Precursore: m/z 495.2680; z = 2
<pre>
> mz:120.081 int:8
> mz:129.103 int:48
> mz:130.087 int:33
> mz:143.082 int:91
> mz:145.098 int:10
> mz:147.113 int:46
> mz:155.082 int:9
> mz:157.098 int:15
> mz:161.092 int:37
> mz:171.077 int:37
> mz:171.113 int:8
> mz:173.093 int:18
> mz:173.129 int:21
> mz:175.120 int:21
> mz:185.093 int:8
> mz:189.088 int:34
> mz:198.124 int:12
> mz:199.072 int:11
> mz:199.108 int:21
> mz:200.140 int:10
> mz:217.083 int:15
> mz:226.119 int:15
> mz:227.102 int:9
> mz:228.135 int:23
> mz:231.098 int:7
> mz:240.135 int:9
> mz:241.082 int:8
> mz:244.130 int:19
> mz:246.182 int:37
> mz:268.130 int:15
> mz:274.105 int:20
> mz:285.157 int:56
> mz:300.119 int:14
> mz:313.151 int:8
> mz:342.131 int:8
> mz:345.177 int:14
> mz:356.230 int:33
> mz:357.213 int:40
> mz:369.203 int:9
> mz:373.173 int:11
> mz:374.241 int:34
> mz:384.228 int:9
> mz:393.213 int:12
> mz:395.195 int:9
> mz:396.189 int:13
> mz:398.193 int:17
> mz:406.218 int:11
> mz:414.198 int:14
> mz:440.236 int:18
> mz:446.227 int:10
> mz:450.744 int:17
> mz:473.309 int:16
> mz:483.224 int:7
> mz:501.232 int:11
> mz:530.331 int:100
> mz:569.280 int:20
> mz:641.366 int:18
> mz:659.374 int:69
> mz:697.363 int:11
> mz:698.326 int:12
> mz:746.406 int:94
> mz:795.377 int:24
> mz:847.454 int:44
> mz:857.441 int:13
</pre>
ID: AATSEGVQVK
Confidence: confident
Other candidates: none in contention
Formula: C41H72N12O16; Share of listed intensity explained: 74%; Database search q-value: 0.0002; Measured neutral mass: 988.521 Da
Annotated peaks:
129.103: y1-H2O
130.087: y1-NH3
143.082: b2
145.098: int AT-CO
147.113: y1
155.082: int AT-H2O
157.098: int GV
161.092: int TS-CO
171.077: int TS-H2O
173.093: int AT
189.088: int TS
199.072: int SE-H2O
200.140: int VQ-CO
217.083: int SE
226.119: b3-H2O
228.135: int VQ
244.130: b3
246.182: y2
274.105: int SEG
285.157: int GVQ
313.151: b4-H2O
356.230: y3-H2O
357.213: y3-NH3
373.173: int SEGV
374.241: y3
384.228: int GVQV
414.198: int EGVQ
450.744: y9-H2O++
473.309: y4
530.331: y5
641.366: y6-H2O
659.374: y6
746.406: y7
847.454: y8

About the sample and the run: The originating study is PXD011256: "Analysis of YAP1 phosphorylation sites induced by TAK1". Sample from Homo sapiens. The study maps YAP residues phosphorylated by the kinase TAK1. Flag-tagged YAP was immunoprecipitated from HEK293T cells co-transfected with HA-tagged wild-type TAK1 or a kinase-dead TAK1 mutant, and its phosphorylation sites were compared by LC-MS/MS. Conditions of this sample: strain: HEK293T; material: cells; genotype: Flag-YAP with HA-TAK1 overexpression; extract: anti-Flag immunoprecipitate (YAP). The proteins were cleaved with trypsin. MS2 spectra: HCD, acquired on LTQ Orbitrap Elite.